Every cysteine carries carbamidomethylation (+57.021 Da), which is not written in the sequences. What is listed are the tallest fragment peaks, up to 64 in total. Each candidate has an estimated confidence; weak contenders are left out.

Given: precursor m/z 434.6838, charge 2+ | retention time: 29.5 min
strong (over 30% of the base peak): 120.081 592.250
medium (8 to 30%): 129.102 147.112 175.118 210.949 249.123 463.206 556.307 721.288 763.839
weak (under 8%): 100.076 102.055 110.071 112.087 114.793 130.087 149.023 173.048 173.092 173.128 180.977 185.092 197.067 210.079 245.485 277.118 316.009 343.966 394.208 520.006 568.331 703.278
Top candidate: FEMGDNR (more likely than not)
Observed mass: 867.353 Da
Annotated peaks: 102.055 immonium E; 112.087 immonium R-NH3; 120.081 immonium F; 175.118 y1; 249.123 a2; 277.118 b2; 592.250 y5; 703.278 y6-H2O; 721.288 y6

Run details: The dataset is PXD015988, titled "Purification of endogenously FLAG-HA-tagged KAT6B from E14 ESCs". The sample was obtained from Mus musculus. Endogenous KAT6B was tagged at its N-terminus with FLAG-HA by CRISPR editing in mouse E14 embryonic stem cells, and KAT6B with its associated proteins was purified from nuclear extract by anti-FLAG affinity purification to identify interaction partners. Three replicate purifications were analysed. Experimental condition: strain: E14 embryonic stem cells; material: nuclear extract; genotype: endogenous N-terminal FLAG-HA-tagged Kat6b; treatment: FLAG affinity purification, bait KAT6B; extract: anti-FLAG pull-down eluate, in-gel trypsin digest. Peptides were produced with trypsin as the protease. Acquisition details: instrument Orbitrap Fusion Lumos, fragmentation HCD.